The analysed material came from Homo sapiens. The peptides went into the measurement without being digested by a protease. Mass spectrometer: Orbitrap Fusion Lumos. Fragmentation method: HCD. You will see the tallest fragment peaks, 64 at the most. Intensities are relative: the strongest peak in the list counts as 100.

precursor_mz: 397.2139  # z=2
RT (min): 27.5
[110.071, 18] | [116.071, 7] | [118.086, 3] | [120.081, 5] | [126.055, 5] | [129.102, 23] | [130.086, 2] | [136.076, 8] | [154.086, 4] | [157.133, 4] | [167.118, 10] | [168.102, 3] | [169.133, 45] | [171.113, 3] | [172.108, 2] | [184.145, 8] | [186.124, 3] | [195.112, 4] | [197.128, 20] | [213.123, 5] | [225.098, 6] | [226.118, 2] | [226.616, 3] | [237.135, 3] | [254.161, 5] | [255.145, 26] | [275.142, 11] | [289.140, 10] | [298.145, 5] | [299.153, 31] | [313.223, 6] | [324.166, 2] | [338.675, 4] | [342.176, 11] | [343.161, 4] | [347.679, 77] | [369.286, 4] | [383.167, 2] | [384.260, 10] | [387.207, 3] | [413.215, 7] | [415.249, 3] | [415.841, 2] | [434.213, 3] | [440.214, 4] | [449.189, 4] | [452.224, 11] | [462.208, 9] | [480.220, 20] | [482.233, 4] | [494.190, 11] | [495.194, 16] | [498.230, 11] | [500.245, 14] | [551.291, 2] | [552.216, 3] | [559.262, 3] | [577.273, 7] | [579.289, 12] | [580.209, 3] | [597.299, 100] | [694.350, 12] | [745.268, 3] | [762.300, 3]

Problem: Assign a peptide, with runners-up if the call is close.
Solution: VPPSASHV
Match probability: 99%

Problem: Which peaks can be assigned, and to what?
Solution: 110.071 Imm-H; 118.086 y1; 167.118 internal-PP-CO; 169.133 a2; 195.112 internal-PP; 197.128 b2; 225.098 internal-SH; 237.135 y2-H2O; 255.145 y2; 299.153 y6++; 324.166 y3-H2O; 338.675 b7++; 342.176 y3; 343.161 internal-PSAS; 347.679 y7++; 383.167 internal-SASH; 413.215 y4; 440.214 internal-PPSAS; 480.220 internal-PSASH; 482.233 y5-H2O; 500.245 y5; 577.273 internal-PPSASH; 579.289 y6-H2O; 597.299 y6; 694.350 y7

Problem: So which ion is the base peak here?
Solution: The peak at m/z 597.299 comes from y6, that is, the last 6 residues (PSASHV), charge 1+.

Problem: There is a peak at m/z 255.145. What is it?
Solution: The signal at m/z 255.145 is annotated y2: the last 2 residues (HV), charge 1+.

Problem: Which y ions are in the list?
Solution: y1, y2, y3, y4, y5, y6 and y7.